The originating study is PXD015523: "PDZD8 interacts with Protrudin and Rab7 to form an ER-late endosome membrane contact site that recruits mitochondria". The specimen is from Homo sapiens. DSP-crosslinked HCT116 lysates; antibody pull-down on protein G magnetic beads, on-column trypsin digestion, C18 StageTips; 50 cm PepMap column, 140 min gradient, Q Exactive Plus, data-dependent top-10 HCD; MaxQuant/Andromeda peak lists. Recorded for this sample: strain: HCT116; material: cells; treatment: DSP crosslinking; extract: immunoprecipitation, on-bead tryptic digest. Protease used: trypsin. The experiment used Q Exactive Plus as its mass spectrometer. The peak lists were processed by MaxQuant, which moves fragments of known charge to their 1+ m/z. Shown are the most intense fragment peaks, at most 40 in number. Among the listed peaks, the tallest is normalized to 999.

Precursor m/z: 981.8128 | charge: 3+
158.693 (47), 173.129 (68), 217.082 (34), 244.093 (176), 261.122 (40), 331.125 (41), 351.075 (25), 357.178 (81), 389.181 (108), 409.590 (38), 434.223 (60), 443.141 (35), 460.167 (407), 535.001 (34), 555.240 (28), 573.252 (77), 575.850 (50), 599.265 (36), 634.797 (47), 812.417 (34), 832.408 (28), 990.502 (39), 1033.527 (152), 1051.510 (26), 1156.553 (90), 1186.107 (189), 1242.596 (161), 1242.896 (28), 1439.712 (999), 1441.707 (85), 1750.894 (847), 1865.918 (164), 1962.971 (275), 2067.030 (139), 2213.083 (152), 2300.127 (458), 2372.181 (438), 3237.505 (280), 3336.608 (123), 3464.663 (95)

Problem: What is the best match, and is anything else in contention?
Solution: SENEIASFSLDPTLPSVESQHQITEGK
Estimated confidence: 0.99

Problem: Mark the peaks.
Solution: 434.223 [y4]; 812.417 [y7]; 1156.553 [y10]; 1439.712 [y13]; 1750.894 [y16]; 1865.918 [y17]; 1033.527 [y19++]; 2213.083 [y20]; 2300.127 [y21]; 1186.107 [y22++]; 217.082 [b2]; 331.125 [b3]; 460.167 [b4]; 573.252 [b5]; 443.141 [b4-NH3]; 555.240 [b5-H2O]; 244.093 [int. EN]; 357.178 [int. NEI]

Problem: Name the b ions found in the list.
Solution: b2, b3, b4 and b5.

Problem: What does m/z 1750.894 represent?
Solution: mz=1750.894; ion=y16; description=the last 16 residues (PTLPSVESQHQITEGK), charge 1+

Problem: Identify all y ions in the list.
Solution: y4, y7, y10, y13, y16, y17, y19, y20, y21 and y22.

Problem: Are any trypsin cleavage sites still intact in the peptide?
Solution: No, none.